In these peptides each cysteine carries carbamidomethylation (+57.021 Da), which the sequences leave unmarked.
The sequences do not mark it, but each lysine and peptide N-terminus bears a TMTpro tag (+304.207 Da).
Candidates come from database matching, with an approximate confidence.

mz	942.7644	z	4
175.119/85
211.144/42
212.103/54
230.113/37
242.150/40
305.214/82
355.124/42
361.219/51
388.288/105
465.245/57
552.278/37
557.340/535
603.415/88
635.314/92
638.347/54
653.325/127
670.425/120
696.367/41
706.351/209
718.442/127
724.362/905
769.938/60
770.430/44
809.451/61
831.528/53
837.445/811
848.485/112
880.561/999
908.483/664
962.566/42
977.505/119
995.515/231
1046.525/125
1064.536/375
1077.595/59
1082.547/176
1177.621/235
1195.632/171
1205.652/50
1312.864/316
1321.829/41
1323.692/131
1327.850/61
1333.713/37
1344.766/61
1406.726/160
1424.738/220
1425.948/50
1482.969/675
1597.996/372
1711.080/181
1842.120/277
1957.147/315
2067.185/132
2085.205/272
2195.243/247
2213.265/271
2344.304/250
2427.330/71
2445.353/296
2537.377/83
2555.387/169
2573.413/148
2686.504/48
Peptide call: CSTAIASSLQTMQQDMIDGLKPLLPVSVR 99%
Modified residues: only the fixed ones
Precursor error: +0.1 ppm
Explained intensity: 92%
Bonds covered: 25 of 28
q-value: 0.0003
Explained peaks:
- y1 +R, 175.119
- y3 +SV, 361.219
- y5 +PV, 557.340
- y6 +L, 670.425
- y8 +PL, 880.561
- y9 +K, 1312.864
- y10 +L, 1425.948
- y11 +G, 1482.969
- y12 +D, 1597.996
- y13 +I, 1711.080
- y14 +M, 1842.120
- y15 +D, 1957.147
- y16 +Q, 2085.205
- y17 +Q, 2213.265
- y18 +M, 2344.304
- y19 +T, 2445.353
- y20 +Q, 2573.413
- y21 +L, 2686.504
- b1 +C, 465.245
- b2 +S, 552.278
- b3 +T, 653.325
- b4 +A, 724.362
- b5 +I, 837.445
- b6 +A, 908.483
- b7 +S, 995.515
- b8 +S, 1082.547
- b9 +L, 1195.632
- b10 +Q, 1323.692
- b11 +T, 1424.738
- y16-H2O, 2067.185
- y17-H2O, 2195.243
- y19-H2O, 2427.330
- y20-H2O, 2555.387
- b3-H2O, 635.314
- b4-H2O, 706.351
- b7-H2O, 977.505
- b8-H2O, 1064.536
- b9-H2O, 1177.621
- b11-H2O, 1406.726
- a4, 696.367
- a5, 809.451
- int PL, 211.144
- int QT-H2O, 212.103
- int QT, 230.113
- int LQ, 242.150
- int GLK, 603.415
- int DGLK, 718.442
- cleaved tag, 305.214

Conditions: The sample was obtained from Rattus norvegicus. Sample conditions: material: hippocampus; time: young adult (8 weeks old at start); tmt mix: ethanol gavage and water gavage rats; fraction: 18. The proteins were cleaved with trypsin. The instrument in this experiment was Q Exactive HF.